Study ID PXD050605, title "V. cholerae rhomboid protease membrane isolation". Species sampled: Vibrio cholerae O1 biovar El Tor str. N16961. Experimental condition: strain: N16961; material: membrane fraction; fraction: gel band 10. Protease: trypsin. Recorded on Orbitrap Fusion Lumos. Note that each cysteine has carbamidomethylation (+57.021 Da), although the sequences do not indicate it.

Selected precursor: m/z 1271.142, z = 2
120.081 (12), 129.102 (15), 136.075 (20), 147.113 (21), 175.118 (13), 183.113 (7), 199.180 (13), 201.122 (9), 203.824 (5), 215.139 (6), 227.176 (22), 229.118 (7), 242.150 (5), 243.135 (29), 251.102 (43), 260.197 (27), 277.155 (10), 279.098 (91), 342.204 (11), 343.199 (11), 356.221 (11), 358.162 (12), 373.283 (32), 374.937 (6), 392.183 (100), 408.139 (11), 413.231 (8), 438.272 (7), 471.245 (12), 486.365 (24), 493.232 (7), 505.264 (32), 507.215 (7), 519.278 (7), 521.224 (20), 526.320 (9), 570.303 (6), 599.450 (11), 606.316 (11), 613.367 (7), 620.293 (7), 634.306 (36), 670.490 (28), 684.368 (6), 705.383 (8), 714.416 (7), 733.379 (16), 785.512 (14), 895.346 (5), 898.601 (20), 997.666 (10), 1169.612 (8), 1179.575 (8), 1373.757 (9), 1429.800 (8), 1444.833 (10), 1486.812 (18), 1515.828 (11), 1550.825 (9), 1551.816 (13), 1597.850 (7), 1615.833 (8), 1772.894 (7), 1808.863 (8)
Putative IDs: {"DYILEVEEGSDM[Oxidation]M[Oxidation]VLDALILLK": "confident"}
Elemental formula: C112H185N23O39S2
Explained intensity: 76%
Bonds covered: 15 of 21
Stretches of unproven order: D1-Y2, G9-M13
Labelled peaks: 129.102 -> y1-18, 136.075 -> imm. Y, 147.113 -> y1, 199.180 -> IL-28 internal, 201.122 -> EV-28 internal, 215.139 -> LE-28 internal, 227.176 -> IL internal, 229.118 -> EV internal, 243.135 -> LE internal, 251.102 -> a2, 260.197 -> y2, 277.155 -> YI internal, 279.098 -> b2, 342.204 -> LEV internal, 356.221 -> ILE internal, 358.162 -> EVE internal, 373.283 -> y3, 392.183 -> b3, 471.245 -> LEVE internal, 486.365 -> y4, 505.264 -> b4, 519.278 -> YILE internal, 599.450 -> y5, 606.316 -> a5, 634.306 -> b5, 670.490 -> y6, 705.383 -> a6, 733.379 -> b6, 785.512 -> y7, 898.601 -> y8, 997.666 -> y9, 1429.800 -> y13-64, 1486.812 -> y14-64, 1550.825 -> y14, 1551.816 -> y14 isotope